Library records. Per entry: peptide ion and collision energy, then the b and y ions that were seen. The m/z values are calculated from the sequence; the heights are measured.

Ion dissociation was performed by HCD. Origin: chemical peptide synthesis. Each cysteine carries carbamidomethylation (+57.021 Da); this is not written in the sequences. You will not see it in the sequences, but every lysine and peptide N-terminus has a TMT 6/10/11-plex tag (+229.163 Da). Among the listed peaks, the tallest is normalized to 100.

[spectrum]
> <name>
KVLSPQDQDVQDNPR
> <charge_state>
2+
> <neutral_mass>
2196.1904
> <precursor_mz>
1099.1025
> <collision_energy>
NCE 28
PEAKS
moz=175.119; i=13; label=y1
moz=272.172; i=23; label=y2
moz=386.215; i=100; label=y3
moz=501.242; i=6; label=y4
moz=587.428; i=49; label=b1
moz=613.879; i=8; label=b7²⁺
moz=629.300; i=5; label=y5
moz=686.497; i=32; label=b2
moz=728.369; i=82; label=y6
moz=735.422; i=11; label=b9²⁺
moz=799.581; i=28; label=b3
moz=843.396; i=4; label=y7
moz=886.613; i=48; label=b4
moz=906.499; i=9; label=b12²⁺
moz=963.520; i=14; label=b13²⁺
moz=971.454; i=71; label=y8
moz=1226.751; i=60; label=b7
moz=1311.592; i=50; label=y11
moz=1354.809; i=5; label=b8
moz=1398.624; i=29; label=y12
moz=1469.836; i=46; label=b9
moz=1511.708; i=22; label=y13
moz=1568.905; i=6; label=b10
moz=1610.777; i=21; label=y14
moz=1811.990; i=32; label=b12

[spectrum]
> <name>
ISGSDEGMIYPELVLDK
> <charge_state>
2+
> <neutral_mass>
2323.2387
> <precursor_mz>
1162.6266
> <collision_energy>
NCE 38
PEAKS
moz=343.254; i=30; label=b1
moz=376.276; i=100; label=y1
moz=430.286; i=14; label=b2
moz=487.308; i=7; label=b3
moz=491.303; i=23; label=y2
moz=574.340; i=7; label=b4
moz=604.387; i=30; label=y3
moz=689.367; i=37; label=b5
moz=703.455; i=11; label=y4
moz=816.539; i=8; label=y5
moz=818.409; i=14; label=b6
moz=875.431; i=22; label=b7
moz=945.582; i=2; label=y6
moz=1006.471; i=40; label=b8
moz=1042.635; i=28; label=y7
moz=1119.555; i=27; label=b9
moz=1205.698; i=11; label=y8
moz=1282.619; i=15; label=b10
moz=1318.782; i=2; label=y9
moz=1506.844; i=2; label=y11
moz=1508.714; i=2; label=b12
moz=1635.886; i=1; label=y12

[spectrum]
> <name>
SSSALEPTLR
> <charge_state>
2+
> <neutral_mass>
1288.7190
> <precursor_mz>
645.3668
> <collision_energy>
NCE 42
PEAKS
moz=175.119; i=88; label=y1
moz=288.203; i=13; label=y2
moz=317.202; i=20; label=b1
moz=389.251; i=2; label=y3
moz=404.234; i=14; label=b2
moz=486.303; i=100; label=y4
moz=491.266; i=29; label=b3
moz=562.303; i=83; label=b4
moz=615.346; i=4; label=y5
moz=675.387; i=63; label=b5
moz=728.430; i=5; label=y6
moz=799.467; i=5; label=y7
moz=804.430; i=70; label=b6
moz=886.499; i=8; label=y8
moz=901.483; i=3; label=b7
moz=973.531; i=10; label=y9
moz=1002.531; i=5; label=b8

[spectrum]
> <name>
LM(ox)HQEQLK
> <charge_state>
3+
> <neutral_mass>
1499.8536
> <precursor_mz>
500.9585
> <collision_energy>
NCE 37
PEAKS
moz=314.178; i=11; label=b3²⁺
moz=343.254; i=17; label=b1
moz=376.276; i=100; label=y1
moz=378.207; i=34; label=b4²⁺
moz=442.729; i=20; label=b5²⁺
moz=489.360; i=70; label=y2
moz=490.290; i=30; label=b2
moz=506.293; i=4; label=y6²⁺
moz=506.758; i=7; label=b6²⁺
moz=617.418; i=49; label=y3
moz=627.349; i=40; label=b3
moz=746.461; i=52; label=y4
moz=755.407; i=4; label=b4
moz=874.520; i=9; label=y5

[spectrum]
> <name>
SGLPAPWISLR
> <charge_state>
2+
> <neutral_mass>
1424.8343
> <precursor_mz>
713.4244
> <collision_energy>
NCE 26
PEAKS
moz=175.119; i=24; label=y1
moz=288.203; i=3; label=y2
moz=317.202; i=12; label=b1
moz=374.224; i=9; label=b2
moz=375.235; i=5; label=y3
moz=487.308; i=92; label=b3
moz=584.361; i=3; label=b4
moz=655.398; i=31; label=b5
moz=771.451; i=13; label=y6
moz=842.488; i=4; label=y7
moz=938.530; i=11; label=b7
moz=939.541; i=100; label=y8
moz=1051.614; i=13; label=b8
moz=1109.647; i=13; label=y10
moz=1138.646; i=7; label=b9
moz=1251.730; i=10; label=b10

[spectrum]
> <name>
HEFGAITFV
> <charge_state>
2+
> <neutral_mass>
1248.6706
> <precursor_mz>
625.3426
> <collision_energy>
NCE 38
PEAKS
moz=118.086; i=3; label=y1
moz=265.155; i=31; label=y2
moz=350.684; i=73; label=b4²⁺
moz=366.202; i=2; label=y3
moz=367.229; i=17; label=b1
moz=386.203; i=63; label=b5²⁺
moz=442.745; i=5; label=b6²⁺
moz=493.269; i=8; label=b7²⁺
moz=496.272; i=25; label=b2
moz=566.803; i=1; label=b8²⁺
moz=643.340; i=14; label=b3
moz=700.362; i=33; label=b4
moz=771.399; i=100; label=b5
moz=884.483; i=21; label=b6
moz=985.530; i=7; label=b7